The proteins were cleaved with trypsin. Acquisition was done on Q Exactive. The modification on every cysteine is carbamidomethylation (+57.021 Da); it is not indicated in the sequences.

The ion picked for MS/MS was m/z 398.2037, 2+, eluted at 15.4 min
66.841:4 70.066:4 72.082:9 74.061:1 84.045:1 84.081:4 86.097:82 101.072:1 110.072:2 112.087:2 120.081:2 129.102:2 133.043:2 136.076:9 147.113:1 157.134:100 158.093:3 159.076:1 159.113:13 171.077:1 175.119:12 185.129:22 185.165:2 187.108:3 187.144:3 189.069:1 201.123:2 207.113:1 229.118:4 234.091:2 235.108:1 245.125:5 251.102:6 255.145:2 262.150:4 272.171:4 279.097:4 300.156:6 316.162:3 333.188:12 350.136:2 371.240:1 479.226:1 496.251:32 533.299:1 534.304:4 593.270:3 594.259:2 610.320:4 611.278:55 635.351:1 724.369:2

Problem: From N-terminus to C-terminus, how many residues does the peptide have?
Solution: Residues: 7.

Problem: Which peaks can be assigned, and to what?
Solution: {"y1 +R": 175.119, "y2 +S": 262.150, "y3 +A": 333.188, "y4 +Y": 496.251, "y5 +D": 611.278, "y6 +L": 724.369, "b2 +AL": 185.129, "b3 +D": 300.156, "y1-NH3": 158.093, "y2-NH3": 245.125, "y3-NH3": 316.162, "y4-NH3": 479.226, "y5-H2O": 593.270, "a2": 157.134, "internal AS": 159.076, "internal LD-CO": 201.123, "internal YA-CO": 207.113, "internal LD": 229.118, "internal YA": 235.108, "internal DY-CO": 251.102, "internal DY": 279.097, "internal DYA": 350.136, "imm. L/I": 86.097, "imm. R-NH3": 112.087, "imm. Y": 136.076}

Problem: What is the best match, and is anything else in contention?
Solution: ALDYASR
Probability: 99%

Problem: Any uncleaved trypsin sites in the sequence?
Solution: No missed cleavages.